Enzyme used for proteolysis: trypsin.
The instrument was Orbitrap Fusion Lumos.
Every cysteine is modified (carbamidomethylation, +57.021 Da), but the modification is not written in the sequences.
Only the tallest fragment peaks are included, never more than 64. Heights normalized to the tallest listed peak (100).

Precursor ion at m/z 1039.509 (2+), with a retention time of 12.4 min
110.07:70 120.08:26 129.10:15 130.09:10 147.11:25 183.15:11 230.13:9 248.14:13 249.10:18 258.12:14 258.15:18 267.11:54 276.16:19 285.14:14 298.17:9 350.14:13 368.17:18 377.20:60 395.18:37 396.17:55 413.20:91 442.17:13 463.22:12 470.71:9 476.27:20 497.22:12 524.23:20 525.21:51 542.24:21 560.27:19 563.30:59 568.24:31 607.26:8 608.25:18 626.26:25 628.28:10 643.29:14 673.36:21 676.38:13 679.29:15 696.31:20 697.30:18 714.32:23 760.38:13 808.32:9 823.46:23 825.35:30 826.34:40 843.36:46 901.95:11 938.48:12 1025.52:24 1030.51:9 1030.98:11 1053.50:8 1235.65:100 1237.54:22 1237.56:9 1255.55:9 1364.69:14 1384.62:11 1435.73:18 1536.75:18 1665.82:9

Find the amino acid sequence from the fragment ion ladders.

The precursor sits at m/z 1039.509 with charge 2+, so the neutral mass is 2077.003 Da.

y series, read from the C-terminus, starting from water plus a proton (19.018):
y1 147.11: +128.09 = K
y2 276.16: +129.05 = E
y3 377.20: +101.04 = T
y4 476.27: +99.07 = V
y5 563.30: +87.03 = S
y6 676.38: +113.08 = L/I
y7 823.46: +147.08 = F
y8 938.48: +115.02 = D
y9 1025.52: +87.04 = S
y11 1235.65: +210.13 = maybe L/I + P; order not shown
y12 1364.69: +129.04 = E
y13 1435.73: +71.04 = A
y15 1665.82: +230.09 = maybe E + T, or M + V; order not shown
MH+ minus the last y ion: 412.19 = an unresolved gap

b ladder (N-terminus first), start = proton (1.007):
b ion 413.20: +412.19 = an unresolved gap
b ion 542.24: +129.04 = E
b ion 643.29: +101.05 = T
b ion 714.32: +71.03 = A
b ion 843.36: +129.04 = E
b ion 1053.50: +210.14 = maybe L/I + P; order not shown
b ion 1255.55: +202.05 = maybe D + S; order not shown

Combined: [412.19 Da]ETAE[210.14 Da]SDFLSVTEK. These steps give only the mass of each gap. L stands for leucine or isoleucine, which have the same mass.

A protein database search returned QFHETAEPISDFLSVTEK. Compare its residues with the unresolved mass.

QFH weighs 412.186, for the gap of 412.19.
PI weighs 210.137, for the gap of 210.14.
Calculated mass 2077.000 Da; observed 2077.003 Da.

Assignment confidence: 99%
Ion assignments:
147.11  y1 +K
276.16  y2 +E
377.20  y3 +T
476.27  y4 +V
563.30  y5 +S
676.38  y6 +L
823.46  y7 +F
938.48  y8 +D
1025.52  y9 +S
1235.65  y11 +PI
1364.69  y12 +E
1435.73  y13 +A
1536.75  y14 +T
1665.82  y15 +E
413.20  b3 +QFH
542.24  b4 +E
643.29  b5 +T
714.32  b6 +A
843.36  b7 +E
1053.50  b9 +PI
1255.55  b11 +SD
628.28  b11++
901.95  b16++
129.10  y1-H2O
130.09  y1-NH3
258.15  y2-H2O
760.38  y14-NH3++
258.12  b2-H2O
395.18  b3-H2O
396.17  b3-NH3
524.23  b4-H2O
525.21  b4-NH3
626.26  b5-NH3
696.31  b6-H2O
697.30  b6-NH3
825.35  b7-H2O
826.34  b7-NH3
1237.54  b11-H2O
1384.62  b12-H2O
248.14  a2
1030.51  precursor-H2O++
1030.98  precursor-NH3++
249.10  int. HE-H2O
267.11  int. HE
285.14  int. FH
298.17  int. PIS
463.22  int. ISDF
560.27  int. PISDF
673.36  int. PISDFL
110.07  Imm-H
120.08  Imm-F